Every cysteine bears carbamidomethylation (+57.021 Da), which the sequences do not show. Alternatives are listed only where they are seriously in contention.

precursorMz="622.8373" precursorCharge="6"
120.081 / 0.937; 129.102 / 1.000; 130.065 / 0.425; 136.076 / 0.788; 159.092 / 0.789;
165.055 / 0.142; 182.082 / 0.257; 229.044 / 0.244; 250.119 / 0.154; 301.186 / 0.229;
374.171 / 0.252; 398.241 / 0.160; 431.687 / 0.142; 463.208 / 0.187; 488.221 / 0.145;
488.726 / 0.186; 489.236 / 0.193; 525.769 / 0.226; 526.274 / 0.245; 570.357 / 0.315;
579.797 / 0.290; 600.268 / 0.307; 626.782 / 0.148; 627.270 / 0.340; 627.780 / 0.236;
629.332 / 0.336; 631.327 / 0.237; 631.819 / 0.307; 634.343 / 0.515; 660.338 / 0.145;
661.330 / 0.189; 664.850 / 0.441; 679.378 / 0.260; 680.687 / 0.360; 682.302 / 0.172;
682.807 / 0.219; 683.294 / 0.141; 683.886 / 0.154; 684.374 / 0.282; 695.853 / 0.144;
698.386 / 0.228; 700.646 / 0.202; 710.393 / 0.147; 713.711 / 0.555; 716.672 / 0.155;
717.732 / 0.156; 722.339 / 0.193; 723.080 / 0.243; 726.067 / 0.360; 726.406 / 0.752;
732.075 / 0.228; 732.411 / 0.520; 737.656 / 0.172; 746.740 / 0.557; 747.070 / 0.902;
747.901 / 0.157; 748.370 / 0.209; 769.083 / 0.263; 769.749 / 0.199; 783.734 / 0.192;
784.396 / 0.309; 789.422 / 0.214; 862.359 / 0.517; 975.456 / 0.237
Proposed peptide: KQQIEEQRVQVQVVERAQQVAVQEQEIARRE
Estimated confidence: strong, 90%
Modifications: none; Formula: C156H267N53O53; Calculated monoisotopic mass: 3730.9827 Da; Mass error: -0.7 ppm; Explained intensity: 32%; Bonds covered: 10 of 30; Species: Homo sapiens; Precursor neutral mass: 3730.980 Da
Explained peaks:
* 120.081 = b2-H2O^2
* 579.797 = y9^2
* 629.332 = y10^2
* 634.343 = b10^2
* 664.850 = y11^2
* 680.687 = y17^3
* 683.886 = b11^2
* 713.711 = y18^3
* 726.406 = b18^3
* 746.740 = y19^3
* 747.070 = y19^3 M+1
* 747.901 = b12^2
* 769.083 = b19^3
* 789.422 = y20^3
Probably mixed in: KTAPFDSRFPNQNQTRNCWQNYLDFHRCQ (6+), giving b3 301.186, b4 398.241, y3 463.208, y4 600.268, b6 660.338, y6 862.359

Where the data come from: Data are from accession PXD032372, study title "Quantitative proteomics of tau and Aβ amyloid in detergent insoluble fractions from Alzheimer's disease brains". The sample was sourced from Homo sapiens. Sample details: material: frontal cortex; clinical group: Alzheimer's disease. Protein cleavage by Lys-N. Setup: Orbitrap Eclipse, HCD.